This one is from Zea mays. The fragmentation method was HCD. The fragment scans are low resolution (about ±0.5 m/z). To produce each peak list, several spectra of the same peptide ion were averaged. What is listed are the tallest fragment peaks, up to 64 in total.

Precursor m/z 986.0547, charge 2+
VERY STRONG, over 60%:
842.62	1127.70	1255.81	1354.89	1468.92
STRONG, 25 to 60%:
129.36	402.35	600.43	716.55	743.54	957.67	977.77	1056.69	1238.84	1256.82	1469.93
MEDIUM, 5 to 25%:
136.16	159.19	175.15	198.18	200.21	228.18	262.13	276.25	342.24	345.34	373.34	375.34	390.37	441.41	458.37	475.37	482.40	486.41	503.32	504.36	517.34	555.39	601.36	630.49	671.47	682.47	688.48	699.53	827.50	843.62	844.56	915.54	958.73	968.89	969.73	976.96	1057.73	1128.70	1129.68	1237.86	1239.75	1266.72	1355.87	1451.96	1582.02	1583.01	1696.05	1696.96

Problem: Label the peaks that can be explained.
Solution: y1 +R = 175.15 | y3 +NI = 402.35 | y4 +D = 517.34 | y5 +L = 630.49 | y6 +L = 743.54 | y7 +V = 842.62 | y8 +D = 957.67 | y9 +V = 1056.69 | y10 +A = 1127.70 | y11 +Q = 1255.81 | y12 +V = 1354.89 | y13 +N = 1468.92 | y14 +L = 1582.02 | y15 +N = 1696.05 | b2 +KF = 276.25 | b3 +N = 390.37 | b4 +L = 503.32 | b6 +NV = 716.55 | b7 +Q = 844.56 | b8 +A = 915.54 | b8++ = 458.37 | b12++ = 671.47 | y10-H2O++ = 555.39 | y11-H2O = 1237.86 | y13-NH3 = 1451.96 | b3-NH3 = 373.34 | b4-NH3 = 486.41 | b5-NH3 = 600.43 | b6-NH3 = 699.53 | b7-NH3 = 827.50 | a4 = 475.37 | a6 = 688.48 | precursor-H2O++ = 976.96 | b5-NH3 M+1 = 601.36 | y7 M+1 = 843.62 | y8 M+1 = 958.73 | y9 M+1 = 1057.73 | y10 M+1 = 1128.70 | y11 M+1 = 1256.82 | y12 M+1 = 1355.87 | y13 M+1 = 1469.93 | y14 M+1 = 1583.01 | y15 M+1 = 1696.96

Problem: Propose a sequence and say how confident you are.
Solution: KFNLNVQAVDVLLDNIR (99%)

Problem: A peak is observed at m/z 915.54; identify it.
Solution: You are looking at b8 at m/z 915.54, which corresponds to the first 8 residues (KFNLNVQA), charge 1+.

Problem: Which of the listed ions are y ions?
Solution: y1, y3, y4, y5, y6, y7, y8, y9, y10, y11, y12, y13, y14 and y15.

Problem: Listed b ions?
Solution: b2, b3, b4, b6, b7, b8 and b12.